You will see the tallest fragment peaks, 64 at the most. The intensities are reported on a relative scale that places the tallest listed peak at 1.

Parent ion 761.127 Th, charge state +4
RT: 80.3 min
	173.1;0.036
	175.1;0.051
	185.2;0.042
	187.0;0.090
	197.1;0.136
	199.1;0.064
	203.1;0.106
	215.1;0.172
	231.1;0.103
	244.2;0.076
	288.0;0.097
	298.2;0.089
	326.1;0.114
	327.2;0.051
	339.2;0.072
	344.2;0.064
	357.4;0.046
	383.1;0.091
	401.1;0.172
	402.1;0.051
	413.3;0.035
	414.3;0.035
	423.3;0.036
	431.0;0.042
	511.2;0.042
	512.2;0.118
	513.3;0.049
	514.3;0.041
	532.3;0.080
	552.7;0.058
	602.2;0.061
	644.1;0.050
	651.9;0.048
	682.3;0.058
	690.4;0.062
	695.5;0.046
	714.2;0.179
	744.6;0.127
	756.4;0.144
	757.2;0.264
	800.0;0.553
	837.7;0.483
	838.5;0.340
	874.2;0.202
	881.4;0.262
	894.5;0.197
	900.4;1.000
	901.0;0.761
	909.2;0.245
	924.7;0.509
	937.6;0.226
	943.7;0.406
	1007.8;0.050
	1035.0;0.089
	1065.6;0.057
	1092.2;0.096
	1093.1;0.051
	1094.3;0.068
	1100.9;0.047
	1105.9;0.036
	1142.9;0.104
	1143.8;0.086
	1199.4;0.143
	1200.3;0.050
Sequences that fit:
  (ac)-ATEGMILTNHDHQIRVGVLTVSDSCFR 99%
Modified residues: acetylation on the N-terminus
Intensity explained: 46%
Backbone bonds with an ion: 12 of 26
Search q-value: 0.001
Protein match: Gephyrin (Gphn, Q8BUV3)
Organism: Mus musculus
Precursor neutral mass: 3040.479 Da
Residues the ladder does not order: A1-T2, H10-D11, H12-V21, S22-D23, S24-F26
Fragment matches: 175.1 -> y1, 187.0 -> a2, 197.1 -> b2-18, 215.1 -> b2, 326.1 -> b3-18, 344.2 -> b3, 383.1 -> b4-18, 401.1 -> b4, 402.1 -> b4 isotope, 512.2 -> y4, 513.3 -> y4 isotope, 532.3 -> b5, 714.2 -> y6, 800.0 -> y21^3+, 837.7 -> y22^3+, 881.4 -> y23^3+, 900.4 -> y24^3+, 909.2 -> y16^2+, 1035.0 -> y18^2+, 1092.2 -> y19^2+, 1142.9 -> y20^2+, 1199.4 -> y21^2+ or b22-18^2+

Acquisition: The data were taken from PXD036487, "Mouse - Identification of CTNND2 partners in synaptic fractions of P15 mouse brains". The origin of the sample is Mus musculus. Proteolytic enzyme: trypsin. The spectra come from Orbitrap Fusion, and fragmentation was by HCD. MS2 resolution: low (0.5 m/z tolerance).